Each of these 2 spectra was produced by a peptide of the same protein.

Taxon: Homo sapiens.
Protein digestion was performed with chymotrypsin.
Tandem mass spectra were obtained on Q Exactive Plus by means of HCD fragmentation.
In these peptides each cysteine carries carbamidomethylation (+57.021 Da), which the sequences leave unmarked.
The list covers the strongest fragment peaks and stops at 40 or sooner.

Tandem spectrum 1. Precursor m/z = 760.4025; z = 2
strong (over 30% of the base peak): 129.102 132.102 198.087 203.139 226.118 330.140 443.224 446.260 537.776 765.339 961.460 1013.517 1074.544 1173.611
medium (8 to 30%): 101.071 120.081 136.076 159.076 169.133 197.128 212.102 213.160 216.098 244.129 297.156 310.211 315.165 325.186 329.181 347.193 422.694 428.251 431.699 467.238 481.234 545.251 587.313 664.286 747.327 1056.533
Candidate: GYKGEETPVIVGSAL
Est. probability: 0.99
Competing matches: none
Matched peaks:
- 132.102: y1
- 136.076: immonium Y
- 159.076: internal SA
- 169.133: internal PV-CO
- 197.128: internal PV
- 198.087: internal GSA-H2O
- 203.139: y2
- 213.160: internal VI
- 216.098: internal GSA
- 226.118: internal VGS-H2O
- 244.129: internal VGS
- 297.156: internal KGE-H2O
- 310.211: internal PVI
- 315.165: internal KGE
- 329.181: y4-H2O
- 347.193: y4
- 422.694: b8-H2O^2+
- 428.251: y5-H2O
- 431.699: b8^2+
- 446.260: y5
- 481.234: b9^2+
- 537.776: b10^2+
- 587.313: b11^2+
- 664.286: b6
- 747.327: b7-H2O
- 765.339: b7
- 961.460: b9
- 1056.533: b10-H2O
- 1074.544: b10
- 1173.611: b11

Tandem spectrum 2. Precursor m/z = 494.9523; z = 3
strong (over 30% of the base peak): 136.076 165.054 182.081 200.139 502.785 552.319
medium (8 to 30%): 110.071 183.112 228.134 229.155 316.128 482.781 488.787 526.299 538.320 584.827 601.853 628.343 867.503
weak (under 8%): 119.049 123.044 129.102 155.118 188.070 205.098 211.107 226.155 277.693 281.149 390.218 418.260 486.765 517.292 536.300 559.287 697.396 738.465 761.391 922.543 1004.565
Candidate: LARQIGVEHVVVY
Est. probability: 0.99
Competing matches: none
Matched peaks:
- 110.071: immonium H
- 136.076: immonium Y
- 182.081: y1
- 281.149: y2
- 502.785: b9^2+
- 552.319: b10^2+
- 601.853: b11^2+
- 738.465: b7
- 867.503: b8
- 1004.565: b9

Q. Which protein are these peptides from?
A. Elongation factor Tu, mitochondrial (TUFM, P49411).

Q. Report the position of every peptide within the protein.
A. LARQIGVEHVVVY (170-182), GYKGEETPVIVGSAL (210-224).

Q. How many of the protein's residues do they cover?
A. 6% of the protein: 28 of 455 residues.